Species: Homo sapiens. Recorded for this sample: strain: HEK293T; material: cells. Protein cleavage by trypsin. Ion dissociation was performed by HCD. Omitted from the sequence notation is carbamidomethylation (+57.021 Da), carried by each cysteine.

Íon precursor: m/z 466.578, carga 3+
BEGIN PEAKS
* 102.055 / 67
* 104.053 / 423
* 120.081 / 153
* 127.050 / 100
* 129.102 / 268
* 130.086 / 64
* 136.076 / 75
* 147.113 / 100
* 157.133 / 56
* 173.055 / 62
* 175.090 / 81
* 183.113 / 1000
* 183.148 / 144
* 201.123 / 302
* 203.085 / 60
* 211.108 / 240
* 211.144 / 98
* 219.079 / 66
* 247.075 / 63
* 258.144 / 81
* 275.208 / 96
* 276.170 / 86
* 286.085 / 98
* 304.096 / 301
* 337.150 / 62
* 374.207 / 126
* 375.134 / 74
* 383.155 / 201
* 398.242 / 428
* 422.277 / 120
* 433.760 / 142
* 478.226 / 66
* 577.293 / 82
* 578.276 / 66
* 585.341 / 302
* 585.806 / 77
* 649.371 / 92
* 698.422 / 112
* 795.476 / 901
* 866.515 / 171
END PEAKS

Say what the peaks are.
147.11 → y1+ +K
275.21 → y2+ +K
422.28 → y3+ +F
585.34 → y4+ +Y
698.42 → y5+ +I
795.48 → y6+ +P
398.24 → y6++
866.52 → y7+ +A
433.76 → y7++
129.10 → y1-H2O+
130.09 → y1-NH3+
211.11 → b2-H2O+
383.16 → b4-H2O+
102.06 → a1+
201.12 → a2+
258.14 → a3+
173.06 → int(GD)
175.09 → int(MA-CO)
183.15 → int(PI-CO)
203.09 → int(MA)
211.14 → int(PI)
219.08 → int(DM-CO)
247.08 → int(DM)
276.17 → int(FK)
304.10 → int(GDM)
374.21 → int(PIY)
375.13 → int(GDMA)
649.37 → int(PIYFK)
104.05 → imm M
120.08 → imm F
136.08 → imm Y

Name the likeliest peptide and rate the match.
EVGDMAPIYFKK - firm

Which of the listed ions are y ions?
y1, y2, y3, y4, y5, y6 and y7.

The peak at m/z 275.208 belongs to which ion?
The identity of the m/z 275.208 peak is y2+: the last 2 residues (KK), charge 1+.

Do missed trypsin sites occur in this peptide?
Cleavage did not occur after K11; the total is 1.

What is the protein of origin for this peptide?
CWF19-like protein 2 (CWF19L2, Q2TBE0), residues 776 to 787.